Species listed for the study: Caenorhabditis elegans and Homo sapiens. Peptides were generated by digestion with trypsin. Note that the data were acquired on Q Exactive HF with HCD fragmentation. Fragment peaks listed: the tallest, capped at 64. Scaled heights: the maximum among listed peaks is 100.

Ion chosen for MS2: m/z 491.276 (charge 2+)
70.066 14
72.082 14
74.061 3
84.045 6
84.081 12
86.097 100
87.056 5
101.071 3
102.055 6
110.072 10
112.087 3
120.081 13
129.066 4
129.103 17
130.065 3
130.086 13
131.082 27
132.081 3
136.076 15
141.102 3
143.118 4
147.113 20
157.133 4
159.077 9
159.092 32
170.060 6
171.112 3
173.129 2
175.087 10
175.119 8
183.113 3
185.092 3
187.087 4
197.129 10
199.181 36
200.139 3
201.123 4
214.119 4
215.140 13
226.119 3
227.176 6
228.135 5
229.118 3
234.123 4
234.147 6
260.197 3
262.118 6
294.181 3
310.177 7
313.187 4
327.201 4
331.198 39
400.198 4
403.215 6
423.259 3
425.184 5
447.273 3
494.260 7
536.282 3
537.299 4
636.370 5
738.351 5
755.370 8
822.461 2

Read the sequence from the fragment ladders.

The precursor, m/z 491.276 with charge state 2+, has neutral mass 980.537 Da.

y ladder, read from the C-terminal end, beginning with water plus a proton (19.018):
y1 147.113: +128.095 = K
y2 234.147: +87.034 = S
y3 331.198: +97.051 = P
y4 494.260: +163.062 = Y
y6 755.370: +261.110 = maybe F + N; order not shown
Remaining mass between the last y ion and MH+: 226.17 = a mass that would fit L/I + L/I

Combined: [gap 226.17][gap 261.110]YPSK. These steps give only the mass of each gap.

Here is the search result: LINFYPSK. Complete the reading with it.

- LI: calculated 226.168, observed 226.17
- NF: calculated 261.111, observed 261.110
Whole peptide: calculated 980.533 Da, measured 980.537.

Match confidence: 0.99
Assignments: immonium P (70.07) | immonium K-NH3 (84.08) | immonium L/I (86.10) | immonium N (87.06) | immonium F (120.08) | y1-H2O (129.10) | y1-NH3 (130.09) | immonium Y (136.08) | y1 (147.11) | int. PS (185.09) | a2 (199.18) | int. IN-CO (200.14) | b2 (227.18) | int. IN (228.14) | int. NF-CO (234.12) | y2 (234.15) | int. NF (262.12) | y3-H2O (313.19) | y3 (331.20) | int. NFY (425.18) | y4 (494.26) | y6-NH3 (738.35) | y6 (755.37)